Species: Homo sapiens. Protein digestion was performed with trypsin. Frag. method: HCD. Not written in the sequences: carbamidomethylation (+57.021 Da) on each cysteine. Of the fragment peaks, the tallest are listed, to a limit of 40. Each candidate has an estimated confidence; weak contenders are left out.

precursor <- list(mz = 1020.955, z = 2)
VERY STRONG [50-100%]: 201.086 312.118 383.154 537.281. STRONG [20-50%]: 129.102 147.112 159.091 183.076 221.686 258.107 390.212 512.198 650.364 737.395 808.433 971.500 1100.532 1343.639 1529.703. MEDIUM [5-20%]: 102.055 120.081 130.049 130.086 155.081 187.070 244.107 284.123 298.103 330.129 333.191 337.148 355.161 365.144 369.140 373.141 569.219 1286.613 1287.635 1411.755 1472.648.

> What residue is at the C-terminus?
Lysine, i.e. K.

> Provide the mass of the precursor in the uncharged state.
The m/z less the proton mass (1.00728), all multiplied by 2, is 2039.895 Da.

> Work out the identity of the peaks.
312.118 [b3]; 201.086 [int AE]; 383.154 [b4]; 537.281 [y4]; 1343.639 [y11]; 971.500 [y8]; 390.212 [y3]; 737.395 [y6]; 1100.532 [y9]; 512.198 [b5]; 808.433 [y7]; 183.076 [b2]; 1529.703 [y13]; 147.112 [y1]; 159.091 [imm. W]; 258.107 [int AEG]; 129.102 [y1-H2O]; 650.364 [y5]; 187.070 [int EG]; 333.191 [y2]; 1286.613 [y10]; 365.144 [b4-H2O]; 102.055 [imm. E]; 569.219 [b6]; 284.123 [a3]; 244.107 [int GW]; 155.081 [a2]; 355.161 [a4]; 130.086 [y1-NH3]; 120.081 [imm. F]; 330.129 [int EAE]

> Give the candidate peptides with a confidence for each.
(pyro)-QAEAEGEGWEYASLFGWK (0.99)

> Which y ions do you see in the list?
y1, y2, y3, y4, y5, y6, y7, y8, y9, y10, y11 and y13.